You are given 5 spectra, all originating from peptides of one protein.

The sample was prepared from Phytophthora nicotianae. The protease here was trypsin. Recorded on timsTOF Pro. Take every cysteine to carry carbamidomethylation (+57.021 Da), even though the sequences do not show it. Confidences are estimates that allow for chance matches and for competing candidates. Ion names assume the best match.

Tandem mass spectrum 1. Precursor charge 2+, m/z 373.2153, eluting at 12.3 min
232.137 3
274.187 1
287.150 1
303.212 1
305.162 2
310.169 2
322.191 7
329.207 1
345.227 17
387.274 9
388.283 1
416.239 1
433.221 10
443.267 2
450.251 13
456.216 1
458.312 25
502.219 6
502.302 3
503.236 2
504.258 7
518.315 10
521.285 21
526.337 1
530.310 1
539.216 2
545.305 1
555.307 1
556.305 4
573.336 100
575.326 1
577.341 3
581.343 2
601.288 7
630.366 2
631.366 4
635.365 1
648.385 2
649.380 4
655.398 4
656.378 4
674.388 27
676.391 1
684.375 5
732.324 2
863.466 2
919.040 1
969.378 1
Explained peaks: {"345.23": "y3 +LGR", "458.31": "y4 +I", "573.34": "y5 +D", "674.39": "y6 +T", "656.38": "y6-H2O"}
Candidate sequences:
  ATDILGR - 0.99

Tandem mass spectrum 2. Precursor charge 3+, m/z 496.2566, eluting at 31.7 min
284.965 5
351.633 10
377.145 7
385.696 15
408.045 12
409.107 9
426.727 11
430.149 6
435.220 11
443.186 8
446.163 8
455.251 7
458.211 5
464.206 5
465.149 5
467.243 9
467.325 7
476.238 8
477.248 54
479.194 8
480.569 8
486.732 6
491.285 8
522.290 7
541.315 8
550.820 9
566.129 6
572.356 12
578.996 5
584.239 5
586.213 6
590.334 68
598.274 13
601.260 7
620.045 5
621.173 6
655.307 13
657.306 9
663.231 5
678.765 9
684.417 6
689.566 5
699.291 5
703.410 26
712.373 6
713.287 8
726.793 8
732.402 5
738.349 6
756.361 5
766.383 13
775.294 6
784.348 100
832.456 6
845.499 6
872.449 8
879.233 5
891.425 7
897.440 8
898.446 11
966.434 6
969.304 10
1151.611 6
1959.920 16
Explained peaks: {"477.25": "y4", "590.33": "y5 +L", "703.41": "y6 +L", "832.46": "y7 +E", "467.24": "b4", "598.27": "b5 +M", "655.31": "b6 +G", "784.35": "b7 +E", "897.44": "b8 +L", "872.45": "y8-NH3"}
Candidate sequences:
  VVHMMGELLGWSK - 0.99

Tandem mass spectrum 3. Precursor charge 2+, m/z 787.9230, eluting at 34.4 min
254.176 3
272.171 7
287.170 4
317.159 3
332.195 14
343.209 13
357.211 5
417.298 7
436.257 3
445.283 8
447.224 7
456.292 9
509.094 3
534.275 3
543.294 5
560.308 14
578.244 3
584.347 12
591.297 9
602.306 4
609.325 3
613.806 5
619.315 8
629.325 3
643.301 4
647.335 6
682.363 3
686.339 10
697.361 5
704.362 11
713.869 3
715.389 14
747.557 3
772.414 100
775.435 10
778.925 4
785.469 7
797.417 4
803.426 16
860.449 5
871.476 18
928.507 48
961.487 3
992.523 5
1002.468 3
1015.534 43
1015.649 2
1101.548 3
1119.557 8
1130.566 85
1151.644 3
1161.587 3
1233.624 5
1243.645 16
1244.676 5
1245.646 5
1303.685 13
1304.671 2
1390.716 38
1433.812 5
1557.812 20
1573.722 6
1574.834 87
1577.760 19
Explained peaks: {"272.17": "y2 +PR", "343.21": "y3 +A", "456.29": "y4 +L", "584.35": "y5 +Q", "715.39": "y6 +M", "772.41": "y7 +G", "871.48": "y8 +V", "928.51": "y9 +G", "1015.53": "y10 +S", "1130.57": "y11 +D", "1243.65": "y12 +I", "1390.72": "y13 +F", "332.20": "b3 +LAF", "445.28": "b4 +I", "560.31": "b5 +D", "647.34": "b6 +S", "704.36": "b7 +G", "803.43": "b8 +V", "860.45": "b9 +G", "1119.56": "b11 +MQ", "1303.69": "b13 +LA", "613.81": "y12-NH3 2+", "629.33": "b6-H2O", "686.34": "b7-H2O", "1101.55": "b11-H2O", "775.44": "a8", "778.93": "precursor-H2O 2+", "1574.83": "precursor", "447.22": "internal AFID"}
Candidate sequences:
  LAFIDSGVGMQLAPR - 0.99

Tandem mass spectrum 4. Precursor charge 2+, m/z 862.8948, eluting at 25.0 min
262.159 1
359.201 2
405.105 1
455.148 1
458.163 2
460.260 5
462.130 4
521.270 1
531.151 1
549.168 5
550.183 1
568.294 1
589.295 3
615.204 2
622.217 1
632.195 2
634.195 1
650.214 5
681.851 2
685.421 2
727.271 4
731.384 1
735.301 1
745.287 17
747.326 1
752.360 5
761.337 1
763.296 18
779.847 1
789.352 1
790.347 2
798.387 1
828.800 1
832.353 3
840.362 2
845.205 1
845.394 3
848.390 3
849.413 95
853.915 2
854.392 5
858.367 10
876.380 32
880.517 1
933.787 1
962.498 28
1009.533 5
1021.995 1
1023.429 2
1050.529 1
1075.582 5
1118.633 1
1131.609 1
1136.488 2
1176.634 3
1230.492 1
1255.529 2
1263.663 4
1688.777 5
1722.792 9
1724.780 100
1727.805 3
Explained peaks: {"359.20": "y3 +PSR", "589.30": "y5 +ET", "752.36": "y6 +Y", "849.41": "y7 +P", "962.50": "y8 +I", "1075.58": "y9 +I", "1176.63": "y10 +T", "1263.66": "y11 +S", "405.11": "b3 +CED", "462.13": "b4 +G", "549.17": "b5 +S", "650.21": "b6 +T", "763.30": "b7 +I", "876.38": "b8 +I", "1136.49": "b10 +PY", "531.15": "b5-H2O", "632.20": "b6-H2O", "745.29": "b7-H2O", "858.37": "b8-H2O", "622.22": "a6", "735.30": "a7", "848.39": "a8", "854.39": "precursor-NH3 2+", "1724.78": "precursor"}
Candidate sequences:
  CEDGSTIIPYETPSR - 0.99

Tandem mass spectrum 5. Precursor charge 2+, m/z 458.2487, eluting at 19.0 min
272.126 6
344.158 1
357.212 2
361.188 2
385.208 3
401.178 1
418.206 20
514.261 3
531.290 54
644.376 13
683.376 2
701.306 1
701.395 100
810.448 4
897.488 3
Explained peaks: {"361.19": "y3 +ADR", "418.21": "y4 +G", "531.29": "y5 +I", "644.38": "y6 +I", "701.40": "y7 +G", "272.13": "b3 +DVG", "385.21": "b4 +I", "344.16": "y3-NH3", "401.18": "y4-NH3", "514.26": "y5-NH3", "683.38": "y7-H2O", "357.21": "a4"}
Candidate sequences:
  DVGIIGADR - 0.99

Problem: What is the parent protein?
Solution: Glycerol-3-phosphate dehydrogenase (AM587_10005591, W2GX94).

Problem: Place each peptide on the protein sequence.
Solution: CEDGSTIIPYETPSR (46-60), DVGIIGADR (467-475), ATDILGR (559-565), LAFIDSGVGMQLAPR (569-583), VVHMMGELLGWSK (584-596).

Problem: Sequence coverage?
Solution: 10% (59 of 615 residues).